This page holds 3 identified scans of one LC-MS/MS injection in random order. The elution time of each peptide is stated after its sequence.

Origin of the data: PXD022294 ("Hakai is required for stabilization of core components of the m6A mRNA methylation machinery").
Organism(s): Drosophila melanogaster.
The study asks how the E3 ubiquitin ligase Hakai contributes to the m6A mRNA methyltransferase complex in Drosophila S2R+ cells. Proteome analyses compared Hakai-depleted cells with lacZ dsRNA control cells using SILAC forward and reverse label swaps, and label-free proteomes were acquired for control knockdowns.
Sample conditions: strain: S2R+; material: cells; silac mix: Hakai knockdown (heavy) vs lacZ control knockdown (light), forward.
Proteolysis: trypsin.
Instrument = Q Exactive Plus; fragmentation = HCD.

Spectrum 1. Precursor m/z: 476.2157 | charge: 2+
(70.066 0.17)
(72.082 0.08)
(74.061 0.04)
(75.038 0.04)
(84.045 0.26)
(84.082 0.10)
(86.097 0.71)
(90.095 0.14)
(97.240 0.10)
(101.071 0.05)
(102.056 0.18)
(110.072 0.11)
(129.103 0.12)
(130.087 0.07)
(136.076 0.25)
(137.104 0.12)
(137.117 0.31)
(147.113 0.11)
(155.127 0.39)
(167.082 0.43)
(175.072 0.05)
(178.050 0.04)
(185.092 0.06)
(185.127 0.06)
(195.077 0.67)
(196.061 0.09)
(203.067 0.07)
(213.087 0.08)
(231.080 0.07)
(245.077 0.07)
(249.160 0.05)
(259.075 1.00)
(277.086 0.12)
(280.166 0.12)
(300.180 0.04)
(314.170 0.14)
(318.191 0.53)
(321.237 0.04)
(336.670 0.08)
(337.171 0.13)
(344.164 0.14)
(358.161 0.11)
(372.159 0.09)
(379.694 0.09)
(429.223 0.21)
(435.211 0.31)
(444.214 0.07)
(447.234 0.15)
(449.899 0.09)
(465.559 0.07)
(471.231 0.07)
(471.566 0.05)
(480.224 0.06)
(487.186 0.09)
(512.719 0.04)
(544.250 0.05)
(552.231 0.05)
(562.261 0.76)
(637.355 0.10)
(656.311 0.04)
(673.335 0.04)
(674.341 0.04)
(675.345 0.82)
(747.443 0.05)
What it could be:
1. EM(ox)IDEYK(+8) (high)
What each peak is: 84.045 immonium E-H2O, 86.097 immonium L/I, 102.056 a1, 136.076 immonium Y, 137.117 y1-H2O, 155.127 y1, 213.087 b2-CH4SO, 245.077 DE internal, 259.075 b2-H2O, 277.086 b2, 300.180 y2-H2O, 318.191 y2, 358.161 IDE internal, 372.159 b3-H2O, 429.223 y3-H2O, 444.214 prec-CH4SO²⁺, 447.234 y3, 487.186 b4-H2O, 544.250 y4-H2O, 562.261 y4, 675.345 y5
RT: 27.3 min

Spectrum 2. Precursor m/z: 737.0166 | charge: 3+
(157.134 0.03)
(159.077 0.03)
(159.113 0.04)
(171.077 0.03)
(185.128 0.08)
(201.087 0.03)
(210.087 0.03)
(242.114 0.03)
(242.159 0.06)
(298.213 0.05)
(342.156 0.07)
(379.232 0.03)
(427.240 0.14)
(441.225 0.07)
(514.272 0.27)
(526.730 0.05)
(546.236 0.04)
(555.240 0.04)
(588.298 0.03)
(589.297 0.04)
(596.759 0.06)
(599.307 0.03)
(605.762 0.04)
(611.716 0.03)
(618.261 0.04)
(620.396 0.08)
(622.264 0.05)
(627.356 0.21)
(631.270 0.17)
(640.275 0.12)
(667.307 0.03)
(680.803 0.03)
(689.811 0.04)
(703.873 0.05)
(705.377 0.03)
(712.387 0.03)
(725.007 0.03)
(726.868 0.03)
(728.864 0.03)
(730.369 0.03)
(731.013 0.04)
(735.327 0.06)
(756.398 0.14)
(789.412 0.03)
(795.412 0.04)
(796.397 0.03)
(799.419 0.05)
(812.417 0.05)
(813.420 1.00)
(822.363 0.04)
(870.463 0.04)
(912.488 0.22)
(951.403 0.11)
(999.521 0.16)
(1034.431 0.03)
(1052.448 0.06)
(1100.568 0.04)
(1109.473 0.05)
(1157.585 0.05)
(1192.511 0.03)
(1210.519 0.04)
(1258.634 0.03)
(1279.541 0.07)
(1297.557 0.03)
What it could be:
1. FGHVFM(ox)SETGTSVGEISGQSK(+8) (high)
What each peak is: 159.077 TG internal, 242.159 y2, 342.156 b3, 427.240 y4, 441.225 b4, 514.272 y5, 526.730 b9²⁺, 546.236 b10-H2O²⁺, 555.240 b10²⁺, 588.298 b5, 596.759 b11-H2O²⁺, 605.762 b11²⁺, 627.356 y6, 640.275 b12-H2O²⁺, 689.811 b13-H2O²⁺, 731.013 prec-H2O³⁺, 735.327 b6, 756.398 y7, 795.412 y8-H2O, 796.397 y8-NH3, 813.420 y8, 822.363 b7, 912.488 y9, 951.403 b8, 999.521 y10, 1034.431 b9-H2O, 1052.448 b9, 1100.568 y11, 1109.473 b10, 1157.585 y12, 1192.511 b11-H2O, 1210.519 b11, 1258.634 y13, 1279.541 b12-H2O, 1297.557 b12
RT: 73.2 min

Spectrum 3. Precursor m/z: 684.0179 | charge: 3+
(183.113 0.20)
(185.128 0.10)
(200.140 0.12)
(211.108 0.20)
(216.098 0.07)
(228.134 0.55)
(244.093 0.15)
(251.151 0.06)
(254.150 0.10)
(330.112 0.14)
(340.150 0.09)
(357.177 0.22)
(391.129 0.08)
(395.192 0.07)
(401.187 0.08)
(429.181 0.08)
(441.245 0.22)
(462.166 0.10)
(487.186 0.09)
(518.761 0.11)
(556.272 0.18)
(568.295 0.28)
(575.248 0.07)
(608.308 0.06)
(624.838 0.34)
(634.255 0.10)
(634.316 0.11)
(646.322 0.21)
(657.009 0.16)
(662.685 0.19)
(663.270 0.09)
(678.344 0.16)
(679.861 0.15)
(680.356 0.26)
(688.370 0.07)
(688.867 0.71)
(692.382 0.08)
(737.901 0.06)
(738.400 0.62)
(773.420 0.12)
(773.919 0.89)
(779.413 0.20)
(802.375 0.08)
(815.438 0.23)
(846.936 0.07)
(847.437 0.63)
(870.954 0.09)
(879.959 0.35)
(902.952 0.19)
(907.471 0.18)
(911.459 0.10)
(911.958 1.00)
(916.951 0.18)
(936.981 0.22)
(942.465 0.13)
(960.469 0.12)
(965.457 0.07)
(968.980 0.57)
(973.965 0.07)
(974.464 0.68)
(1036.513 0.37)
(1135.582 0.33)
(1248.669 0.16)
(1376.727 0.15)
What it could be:
1. INEM(ox)AVQIVEQSK(+8)DQQR(+10) (high)
What each peak is: 185.128 y1, 200.140 a2, 211.108 b2-NH3, 216.098 QS internal, 228.134 b2, 244.093 NE internal, 340.150 b3-NH3, 357.177 b3, 391.129 NEM(ox) internal, 441.245 y3, 462.166 NEM(ox)A internal, 487.186 b4-NH3, 518.761 y8²⁺, 556.272 y4, 568.295 y9²⁺, 575.248 b5, 608.308 y15³⁺, 624.838 y10²⁺, 646.322 y16³⁺, 662.685 prec-CH4SO³⁺, 678.344 prec-NH3³⁺, 679.861 y11-H2O²⁺, 680.356 y11-NH3²⁺, 688.867 y11²⁺, 692.382 y5, 738.400 y12²⁺, 773.919 y13²⁺, 779.413 y6, 802.375 b7, 815.438 y14-CH4SO²⁺, 847.437 y14²⁺, 879.959 y15-CH4SO²⁺, 902.952 y15-H2O²⁺, 907.471 y7, 911.958 y15²⁺, 936.981 y16-CH4SO²⁺, 960.469 y16-NH3²⁺, 968.980 y16²⁺, 1036.513 y8, 1135.582 y9, 1248.669 y10, 1376.727 y11
RT: 62.3 min